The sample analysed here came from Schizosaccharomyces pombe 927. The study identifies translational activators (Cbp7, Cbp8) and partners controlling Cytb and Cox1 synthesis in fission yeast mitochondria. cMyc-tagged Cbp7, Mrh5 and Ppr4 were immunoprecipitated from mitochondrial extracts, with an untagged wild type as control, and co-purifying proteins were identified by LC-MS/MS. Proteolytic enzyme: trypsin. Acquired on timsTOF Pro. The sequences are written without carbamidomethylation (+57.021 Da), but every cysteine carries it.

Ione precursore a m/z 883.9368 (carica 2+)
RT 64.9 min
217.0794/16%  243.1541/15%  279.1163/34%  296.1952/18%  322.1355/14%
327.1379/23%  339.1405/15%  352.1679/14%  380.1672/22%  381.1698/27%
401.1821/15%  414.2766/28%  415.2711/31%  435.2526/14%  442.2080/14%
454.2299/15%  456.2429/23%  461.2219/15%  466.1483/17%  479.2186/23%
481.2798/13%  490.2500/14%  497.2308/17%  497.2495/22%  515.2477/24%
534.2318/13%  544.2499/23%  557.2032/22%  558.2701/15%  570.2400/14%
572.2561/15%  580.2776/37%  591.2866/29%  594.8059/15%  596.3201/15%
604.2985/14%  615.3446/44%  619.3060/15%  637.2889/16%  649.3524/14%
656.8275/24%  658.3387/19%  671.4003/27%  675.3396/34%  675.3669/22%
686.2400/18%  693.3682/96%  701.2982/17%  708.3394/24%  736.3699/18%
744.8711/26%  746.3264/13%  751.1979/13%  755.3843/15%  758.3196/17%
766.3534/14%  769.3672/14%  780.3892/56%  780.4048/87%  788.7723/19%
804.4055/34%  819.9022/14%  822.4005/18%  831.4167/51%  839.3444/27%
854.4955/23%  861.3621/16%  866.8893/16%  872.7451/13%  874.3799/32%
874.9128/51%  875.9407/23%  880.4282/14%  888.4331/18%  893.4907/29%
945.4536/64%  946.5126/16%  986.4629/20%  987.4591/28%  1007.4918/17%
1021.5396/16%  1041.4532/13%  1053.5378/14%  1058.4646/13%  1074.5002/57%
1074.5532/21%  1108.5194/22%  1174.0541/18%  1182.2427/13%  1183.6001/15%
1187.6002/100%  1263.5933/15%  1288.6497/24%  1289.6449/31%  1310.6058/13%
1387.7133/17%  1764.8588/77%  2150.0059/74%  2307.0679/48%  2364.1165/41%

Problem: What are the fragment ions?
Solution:
414.2766: y(4)
615.3446: y(6) +SN
831.4167: y(8) +SE
945.4536: y(9) +N
1074.5002: y(10) +E
1187.6002: y(11) +I
1288.6497: y(12) +T
1387.7133: y(13) +V
744.8711: y(14)++ +T
279.1163: b(2) +FM
380.1672: b(3) +T
580.2776: b(5) +VT
693.3682: b(6) +I
822.4005: b(7) +E
736.3699: y(14)-NH3++
461.2219: b(4)-H2O
675.3669: b(6)-H2O
804.4055: b(7)-H2O
352.1679: a(3)
874.9128: precursor-H2O++
1289.6449: y(12) iso1

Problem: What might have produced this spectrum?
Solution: FMTVTIENSESNPAVK 99%

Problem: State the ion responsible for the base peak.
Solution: Peak m/z 1187.6002 -> y(11): the last 11 residues (IENSESNPAVK), charge 1+.